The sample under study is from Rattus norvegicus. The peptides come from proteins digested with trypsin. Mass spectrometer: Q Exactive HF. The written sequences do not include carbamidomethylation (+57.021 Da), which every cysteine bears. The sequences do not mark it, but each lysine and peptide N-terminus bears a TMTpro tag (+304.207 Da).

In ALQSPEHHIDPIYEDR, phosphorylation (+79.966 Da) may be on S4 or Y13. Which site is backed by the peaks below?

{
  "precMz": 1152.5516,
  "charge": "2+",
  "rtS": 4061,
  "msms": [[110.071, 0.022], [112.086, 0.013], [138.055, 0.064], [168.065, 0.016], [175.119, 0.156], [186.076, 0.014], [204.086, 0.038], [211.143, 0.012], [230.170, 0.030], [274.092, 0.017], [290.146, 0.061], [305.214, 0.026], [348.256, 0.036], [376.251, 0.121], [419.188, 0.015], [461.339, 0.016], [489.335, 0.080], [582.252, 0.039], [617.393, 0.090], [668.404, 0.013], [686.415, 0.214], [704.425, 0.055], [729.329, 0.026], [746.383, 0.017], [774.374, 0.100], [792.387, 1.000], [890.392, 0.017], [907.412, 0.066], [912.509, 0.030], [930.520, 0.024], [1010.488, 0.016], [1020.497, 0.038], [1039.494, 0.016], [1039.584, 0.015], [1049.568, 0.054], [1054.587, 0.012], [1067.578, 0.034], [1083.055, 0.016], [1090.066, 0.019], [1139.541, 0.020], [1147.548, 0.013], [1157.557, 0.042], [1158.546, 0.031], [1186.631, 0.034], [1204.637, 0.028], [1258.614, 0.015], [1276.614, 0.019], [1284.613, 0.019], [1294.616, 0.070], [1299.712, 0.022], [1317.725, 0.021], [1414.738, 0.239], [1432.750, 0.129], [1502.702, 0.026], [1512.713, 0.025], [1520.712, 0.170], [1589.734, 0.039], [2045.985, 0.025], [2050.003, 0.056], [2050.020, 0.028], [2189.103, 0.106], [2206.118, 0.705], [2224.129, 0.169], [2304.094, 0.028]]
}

There is a fit between y6+ at 792.387, y10+ at 1294.616 and y12+ at 1520.712 and S4, and none between y6+ at 792.387, y10+ at 1294.616 and y12+ at 1520.712 and Y13. The modification is on S4: ALQS(ph)PEHHIDPIYEDR.

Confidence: 99%
Matched peaks: 110.071: immonium H; 112.086: immonium R-NH3; 175.119: y1+; 211.143: internal PI; 290.146: y2+; 305.214: tag ion; 348.256: a1+; 376.251: b1+; 419.188: y3+; 461.339: a2+; 489.335: b2+; 582.252: y4+; 617.393: b3+; 686.415: b4-H3PO4+; 729.329: internal PEHHID; 774.374: y6-H2O+; 792.387: y6+; 890.392: y7-NH3+; 907.412: y7+; 912.509: b6-H3PO4+; 1010.488: b6+; 1020.497: y8+; 1049.568: b7-H3PO4+; 1139.541: y9-H2O+; 1147.548: b7+; 1157.557: y9+; 1186.631: b8-H3PO4+; 1276.614: y10-H2O+; 1284.613: b8+; 1294.616: y10+; 1299.712: b9-H3PO4+; 1414.738: b10-H3PO4+; 1502.702: y12-H2O+; 1512.713: b10+; 1520.712: y12+; 1589.734: y13-H3PO4+; 2304.094: parent+